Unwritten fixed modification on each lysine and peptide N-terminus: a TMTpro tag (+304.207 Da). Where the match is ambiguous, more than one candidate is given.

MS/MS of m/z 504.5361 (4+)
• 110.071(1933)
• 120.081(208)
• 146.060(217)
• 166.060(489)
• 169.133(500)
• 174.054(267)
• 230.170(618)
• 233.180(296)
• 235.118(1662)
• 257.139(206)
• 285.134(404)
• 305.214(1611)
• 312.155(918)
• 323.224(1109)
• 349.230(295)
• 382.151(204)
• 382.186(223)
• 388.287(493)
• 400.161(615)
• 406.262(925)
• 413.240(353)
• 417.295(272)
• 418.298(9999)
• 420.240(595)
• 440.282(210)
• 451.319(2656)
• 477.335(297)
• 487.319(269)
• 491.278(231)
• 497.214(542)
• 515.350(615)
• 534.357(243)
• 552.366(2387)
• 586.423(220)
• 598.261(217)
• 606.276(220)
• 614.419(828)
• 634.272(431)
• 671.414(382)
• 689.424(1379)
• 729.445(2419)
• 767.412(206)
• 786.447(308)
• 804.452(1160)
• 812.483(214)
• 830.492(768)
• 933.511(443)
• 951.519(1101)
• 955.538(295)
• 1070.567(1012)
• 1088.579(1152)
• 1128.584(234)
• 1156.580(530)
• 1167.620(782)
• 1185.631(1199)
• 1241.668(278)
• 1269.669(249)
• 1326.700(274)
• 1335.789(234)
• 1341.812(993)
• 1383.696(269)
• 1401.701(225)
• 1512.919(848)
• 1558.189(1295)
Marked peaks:
451.319,y1+ +K
552.366,y2+ +T
689.424,y3+ +H
804.452,y4+ +N[+0.9840]
951.519,y5+ +F
1088.579,y6+ +H
1185.631,y7+ +P
1401.701,y9+ +DT
418.298,b1+ +L
515.350,b2+ +P
614.419,b3+ +V
729.445,b4+ +D
830.492,b5+ +T
1326.700,b9+
534.357,y2-H2O+
671.414,y3-H2O+
786.447,y4-H2O+
933.511,y5-H2O+
1070.567,y6-H2O+
1167.620,y7-H2O+
1383.696,y9-H2O+
812.483,b5-H2O+
586.423,a3+
235.118,internal PH
257.139,internal HF-CO
285.134,internal HF
312.155,internal PVD
382.186,internal PHF
400.161,internal HFN[+0.9840]
497.214,internal PHFN[+0.9840]
634.272,internal PHFN[+0.9840]H
110.071,immonium H
120.081,immonium F
305.214,whole tag
Best match: LPVDTPHFN[+0.9840]HTK
ID confidence: 0.99
Runners-up: none found
Modifications: deamidation on N9
Molecular formula: C80[13C]14H145N19[15N]4O25
Calculated monoisotopic mass: 2014.1133 Da
Precursor mass error: +1.0 ppm
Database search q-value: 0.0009
Measured neutral mass: 2014.115 Da
Order not shown by the fragments: none

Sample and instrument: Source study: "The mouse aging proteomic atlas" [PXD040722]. The sample under study is from Mus musculus. Conditions of this sample: strain: C57BL/6J; genotype: wild type; mixed in run: ages 6, 15, 24 and 30 months. Digestion was done with trypsin. Mass spectrometer: Orbitrap Fusion Lumos.